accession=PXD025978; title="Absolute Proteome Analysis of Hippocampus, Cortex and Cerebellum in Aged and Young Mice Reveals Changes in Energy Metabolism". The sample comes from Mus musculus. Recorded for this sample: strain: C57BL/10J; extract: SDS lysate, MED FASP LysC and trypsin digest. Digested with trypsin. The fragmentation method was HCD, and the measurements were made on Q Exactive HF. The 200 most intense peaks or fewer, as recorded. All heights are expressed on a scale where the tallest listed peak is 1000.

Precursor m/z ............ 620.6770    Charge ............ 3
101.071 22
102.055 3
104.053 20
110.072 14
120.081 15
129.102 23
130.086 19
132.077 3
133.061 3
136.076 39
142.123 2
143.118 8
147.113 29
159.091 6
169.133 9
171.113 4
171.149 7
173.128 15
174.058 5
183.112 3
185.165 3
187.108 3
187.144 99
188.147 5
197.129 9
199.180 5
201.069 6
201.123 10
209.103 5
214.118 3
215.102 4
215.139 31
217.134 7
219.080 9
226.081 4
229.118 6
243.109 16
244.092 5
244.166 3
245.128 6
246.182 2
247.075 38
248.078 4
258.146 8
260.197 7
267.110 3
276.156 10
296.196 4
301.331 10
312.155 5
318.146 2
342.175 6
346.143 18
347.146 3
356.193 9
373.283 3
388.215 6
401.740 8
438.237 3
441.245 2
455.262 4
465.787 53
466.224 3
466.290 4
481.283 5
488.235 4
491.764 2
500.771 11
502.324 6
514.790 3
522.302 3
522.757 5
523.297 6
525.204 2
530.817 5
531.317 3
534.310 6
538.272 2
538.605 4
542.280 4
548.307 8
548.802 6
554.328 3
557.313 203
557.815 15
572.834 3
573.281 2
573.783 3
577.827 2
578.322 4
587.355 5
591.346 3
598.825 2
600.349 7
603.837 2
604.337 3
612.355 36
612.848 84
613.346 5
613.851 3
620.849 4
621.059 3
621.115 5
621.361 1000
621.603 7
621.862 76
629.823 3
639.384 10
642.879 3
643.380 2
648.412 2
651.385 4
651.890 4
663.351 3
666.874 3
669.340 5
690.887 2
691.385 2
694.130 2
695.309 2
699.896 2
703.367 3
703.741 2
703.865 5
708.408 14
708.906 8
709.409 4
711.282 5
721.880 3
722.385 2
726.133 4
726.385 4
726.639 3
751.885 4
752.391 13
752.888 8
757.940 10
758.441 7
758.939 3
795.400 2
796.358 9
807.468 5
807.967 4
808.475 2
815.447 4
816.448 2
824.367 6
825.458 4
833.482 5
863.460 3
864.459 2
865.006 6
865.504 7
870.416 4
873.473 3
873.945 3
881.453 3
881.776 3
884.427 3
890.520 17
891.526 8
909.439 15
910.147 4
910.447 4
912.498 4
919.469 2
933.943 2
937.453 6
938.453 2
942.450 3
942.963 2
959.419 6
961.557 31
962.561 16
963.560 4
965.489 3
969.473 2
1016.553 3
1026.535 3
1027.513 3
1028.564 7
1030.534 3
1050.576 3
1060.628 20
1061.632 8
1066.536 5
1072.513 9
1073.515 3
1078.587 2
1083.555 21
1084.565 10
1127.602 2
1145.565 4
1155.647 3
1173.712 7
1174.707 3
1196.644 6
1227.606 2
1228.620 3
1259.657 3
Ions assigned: y1 +K = 147.11, y2 +V = 246.18, y3^2 +V = 173.13, y5 +FR = 648.41, y8 +GGQ = 890.52, y9 +A = 961.56, y9^2 = 481.28, y10 +V = 1060.63, y10^2 = 530.82, y11 +L = 1173.71, y11^2 = 587.36, y12^2 +Q = 651.39, y13^2 +N = 708.41, y14^2 +V = 757.94, b2 +MD = 247.08, b3 +V = 346.14, y1-H2O = 129.10, y1-NH3 = 130.09, y10-NH3^2 = 522.30, y12-NH3^2 = 642.88, y13-NH3^2 = 699.90, b8-H2O = 881.45, b11-H2O = 1066.54, a2 = 219.08, a3 = 318.15, GGQ internal = 243.11, VNQ internal = 342.18, NQL internal = 356.19, VVNQ internal = 441.25, VNQL internal = 455.26, imm. Q = 101.07, imm. M = 104.05, imm. F = 120.08, b2 isotope = 248.08, b3 isotope = 347.15, y10^2 isotope = 531.32, y12-NH3^2 isotope = 643.38, y12^2 isotope = 651.89, y13^2 isotope = 708.91, y13^2 2nd isotope = 709.41, y14^2 isotope = 758.44, y14^2 2nd isotope = 758.94, y8 isotope = 891.53, y9 isotope = 962.56, y9 2nd isotope = 963.56, y10 isotope = 1061.63, y11 isotope = 1174.71
Interpretation: MDVVNQLVAGGQFRVVK
Reliability: 99%
Next best: none
PTMs: none
Precursor error: +0.2 ppm
Matched intensity: 17%
Cleavages seen: 12 of 16
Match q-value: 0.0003
From protein: Synaptophysin (Syp, Q62277)
Organism: Mus musculus
Stretches of unproven order: M1-D2, G10-Q12, F13-R14